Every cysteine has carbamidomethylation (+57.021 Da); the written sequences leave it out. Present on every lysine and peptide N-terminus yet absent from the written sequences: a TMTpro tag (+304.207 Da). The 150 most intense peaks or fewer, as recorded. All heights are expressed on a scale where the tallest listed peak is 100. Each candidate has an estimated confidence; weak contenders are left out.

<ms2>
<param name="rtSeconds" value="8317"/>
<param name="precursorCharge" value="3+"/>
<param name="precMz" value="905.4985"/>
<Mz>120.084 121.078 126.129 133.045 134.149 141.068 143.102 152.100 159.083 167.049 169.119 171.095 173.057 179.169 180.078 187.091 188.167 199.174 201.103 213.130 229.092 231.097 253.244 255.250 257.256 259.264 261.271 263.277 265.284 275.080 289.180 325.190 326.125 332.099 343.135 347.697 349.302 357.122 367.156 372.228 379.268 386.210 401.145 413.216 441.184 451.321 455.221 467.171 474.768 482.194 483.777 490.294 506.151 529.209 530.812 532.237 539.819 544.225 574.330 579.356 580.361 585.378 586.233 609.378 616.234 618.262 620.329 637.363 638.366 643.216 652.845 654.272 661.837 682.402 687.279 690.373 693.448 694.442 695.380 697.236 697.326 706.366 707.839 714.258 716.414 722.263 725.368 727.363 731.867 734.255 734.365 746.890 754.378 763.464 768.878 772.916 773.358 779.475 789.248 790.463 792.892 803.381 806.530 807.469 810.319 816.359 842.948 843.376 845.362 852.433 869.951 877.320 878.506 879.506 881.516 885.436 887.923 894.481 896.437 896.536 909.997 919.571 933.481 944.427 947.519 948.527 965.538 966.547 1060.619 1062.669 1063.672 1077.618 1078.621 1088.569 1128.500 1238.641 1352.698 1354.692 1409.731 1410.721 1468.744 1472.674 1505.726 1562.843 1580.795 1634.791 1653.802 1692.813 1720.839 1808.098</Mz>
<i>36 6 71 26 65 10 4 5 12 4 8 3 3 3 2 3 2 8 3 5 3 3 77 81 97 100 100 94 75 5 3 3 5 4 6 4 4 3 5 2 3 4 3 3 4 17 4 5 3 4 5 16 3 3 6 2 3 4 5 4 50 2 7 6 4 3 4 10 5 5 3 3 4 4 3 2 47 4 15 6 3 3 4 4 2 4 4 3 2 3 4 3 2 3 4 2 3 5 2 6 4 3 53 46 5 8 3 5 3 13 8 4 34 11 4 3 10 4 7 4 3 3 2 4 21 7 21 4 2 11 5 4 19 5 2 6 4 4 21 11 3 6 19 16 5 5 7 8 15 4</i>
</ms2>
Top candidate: GQFGLASICNGGGGASAVLIEK
Assignment confidence: 99%
Alternative assignments: none
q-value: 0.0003
Measured neutral mass: 2713.474 Da
Assigned peaks:
126.129: reporter ion
134.149: reporter ion
806.530: y(4)
580.361: y(2)
693.448: y(3)
807.469: b(5)
878.506: b(6)
1409.731: b(11)
947.519: b(7)-H2O
965.538: b(7)
1078.621: b(8)
451.321: y(1)
490.294: b(2)
1720.839: b(16)-H2O
879.506: b(6) isotope
637.363: b(3)
948.527: b(7)-H2O isotope
1238.641: b(9)
1580.795: b(14)
638.366: b(3) isotope
779.475: a(5)
1634.791: b(15)-NH3
1352.698: b(10)
966.547: b(7) isotope
229.092: NGG internal
909.997: y(16)-H2O++
1060.619: b(8)-H2O

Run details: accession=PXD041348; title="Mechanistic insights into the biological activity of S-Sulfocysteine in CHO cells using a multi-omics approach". The biological source of the sample is Cricetulus griseus. Recorded for this sample: run type: fraction series; strain: CHO-K1 GS; material: cells; extract: tryptic peptides, high pH reversed-phase fraction; fraction: fraction 1. Protease for the digest: trypsin. Tandem mass spectra were obtained on timsTOF Pro.